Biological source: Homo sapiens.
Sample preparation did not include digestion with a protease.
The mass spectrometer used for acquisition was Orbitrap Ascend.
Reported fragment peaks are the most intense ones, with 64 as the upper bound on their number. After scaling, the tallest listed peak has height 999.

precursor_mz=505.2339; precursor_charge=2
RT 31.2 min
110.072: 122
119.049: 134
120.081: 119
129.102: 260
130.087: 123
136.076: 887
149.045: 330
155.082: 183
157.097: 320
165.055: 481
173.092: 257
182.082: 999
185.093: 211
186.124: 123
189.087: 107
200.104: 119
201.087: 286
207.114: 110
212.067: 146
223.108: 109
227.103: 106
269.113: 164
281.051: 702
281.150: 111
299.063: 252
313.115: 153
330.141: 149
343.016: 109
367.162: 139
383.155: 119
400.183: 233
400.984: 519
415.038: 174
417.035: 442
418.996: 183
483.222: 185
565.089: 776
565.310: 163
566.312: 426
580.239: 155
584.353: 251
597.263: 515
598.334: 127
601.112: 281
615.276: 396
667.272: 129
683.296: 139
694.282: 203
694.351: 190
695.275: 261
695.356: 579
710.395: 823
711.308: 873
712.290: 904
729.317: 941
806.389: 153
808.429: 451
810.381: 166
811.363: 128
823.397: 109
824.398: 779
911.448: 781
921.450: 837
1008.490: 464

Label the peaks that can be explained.
182.082 is y1, 729.317 is b7, 712.290 is b7-NH3, 136.076 is immonium Y, 711.308 is b7-H2O, 597.263 is b6-H2O, 615.276 is b6, 400.183 is b4, 483.222 is b5-H2O, 810.381 is b8-H2O, 330.141 is int TNN, 811.363 is b8-NH3, 383.155 is b4-NH3, 200.104 is b2, 281.150 is y2

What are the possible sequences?
QAAETNNVY
How sure: 99%
Also possible: none

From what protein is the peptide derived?
Serine-protein kinase ATM (ATM, Q13315), residues 1425 to 1433.

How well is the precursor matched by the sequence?
The calculated m/z is 505.2329, so the error is +2.0 ppm.

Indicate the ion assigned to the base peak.
The peak at m/z 182.082 is y1: the last residue (Y), charge 1+.